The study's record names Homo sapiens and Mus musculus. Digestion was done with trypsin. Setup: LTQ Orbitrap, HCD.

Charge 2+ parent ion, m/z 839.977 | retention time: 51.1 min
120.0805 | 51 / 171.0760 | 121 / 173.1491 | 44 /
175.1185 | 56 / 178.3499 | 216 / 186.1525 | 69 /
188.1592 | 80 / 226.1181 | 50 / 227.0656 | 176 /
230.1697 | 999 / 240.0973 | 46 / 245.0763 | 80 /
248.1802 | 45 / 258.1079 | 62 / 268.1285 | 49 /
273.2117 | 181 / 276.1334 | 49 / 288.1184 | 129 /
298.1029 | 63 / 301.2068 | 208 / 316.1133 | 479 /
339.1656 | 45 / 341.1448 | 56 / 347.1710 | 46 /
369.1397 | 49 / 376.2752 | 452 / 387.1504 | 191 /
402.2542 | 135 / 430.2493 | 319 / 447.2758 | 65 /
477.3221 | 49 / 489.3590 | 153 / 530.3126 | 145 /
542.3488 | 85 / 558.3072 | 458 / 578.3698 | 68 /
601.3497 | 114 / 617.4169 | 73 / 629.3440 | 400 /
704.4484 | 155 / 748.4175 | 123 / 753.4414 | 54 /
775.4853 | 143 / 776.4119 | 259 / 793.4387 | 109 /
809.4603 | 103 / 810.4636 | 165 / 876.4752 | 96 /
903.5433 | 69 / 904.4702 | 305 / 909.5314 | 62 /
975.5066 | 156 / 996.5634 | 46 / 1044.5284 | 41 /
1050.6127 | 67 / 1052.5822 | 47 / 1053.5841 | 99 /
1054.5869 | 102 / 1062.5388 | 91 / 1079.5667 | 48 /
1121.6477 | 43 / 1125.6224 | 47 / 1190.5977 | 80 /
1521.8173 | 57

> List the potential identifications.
{"[+229.1629]-AEQAFQASQIK[+229.1629]": "99%"}

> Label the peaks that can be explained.
whole tag	230.1697
b3	558.3072
y1	376.2752
b4	629.3440
b2	430.2493
b6	904.4702
b5	776.4119
b1	301.2068
a1	273.2117
b7	975.5066
y4	704.4484
y2	489.3590
a3	530.3126
y5	775.4853
a2	402.2542
a5	748.4175
a4	601.3497
a6	876.4752
b8	1062.5388
b9	1190.5977
y3	617.4169
y6	903.5433
y7	1050.6127
int. EQ	258.1079
immonium F	120.0805
int. FQ	276.1334
int. EQ-H2O	240.0973
int. QAF	347.1710
y8	1121.6477
b8-H2O	1044.5284

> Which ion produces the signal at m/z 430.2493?
m/z 430.2493 is labelled b2, which refers to the first 2 residues (AE), charge 1+.